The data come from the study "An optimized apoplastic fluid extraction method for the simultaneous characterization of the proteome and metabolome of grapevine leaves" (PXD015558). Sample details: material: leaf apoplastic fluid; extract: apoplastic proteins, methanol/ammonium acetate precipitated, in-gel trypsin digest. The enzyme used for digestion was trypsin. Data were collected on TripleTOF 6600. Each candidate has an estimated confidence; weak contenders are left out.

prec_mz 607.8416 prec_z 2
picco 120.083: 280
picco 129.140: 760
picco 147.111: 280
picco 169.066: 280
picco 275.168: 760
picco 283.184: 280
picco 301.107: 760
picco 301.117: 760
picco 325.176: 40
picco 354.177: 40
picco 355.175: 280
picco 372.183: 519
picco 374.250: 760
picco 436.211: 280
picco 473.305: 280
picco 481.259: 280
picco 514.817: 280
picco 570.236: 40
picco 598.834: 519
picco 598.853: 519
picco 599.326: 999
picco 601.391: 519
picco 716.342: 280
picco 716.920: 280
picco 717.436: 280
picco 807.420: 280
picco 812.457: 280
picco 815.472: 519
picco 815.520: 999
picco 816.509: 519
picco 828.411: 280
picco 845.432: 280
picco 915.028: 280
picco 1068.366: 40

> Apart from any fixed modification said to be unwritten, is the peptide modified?
No reportable modification.

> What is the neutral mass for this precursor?
M = (m/z − 1.00728) × 2 = 1213.669 Da.

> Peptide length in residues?
Its length is 12 residues.

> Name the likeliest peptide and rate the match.
#1 EGNVVDKVVGAK (prob. 0.99)

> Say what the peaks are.
147.111	y1
275.168	y3
374.250	y4
473.305	y5
601.391	y6
815.520	y8
514.817	y10²⁺
301.117	b3
169.066	b2-H2O
481.259	b5-H2O
598.834	prec-H2O²⁺
599.326	prec-NH3²⁺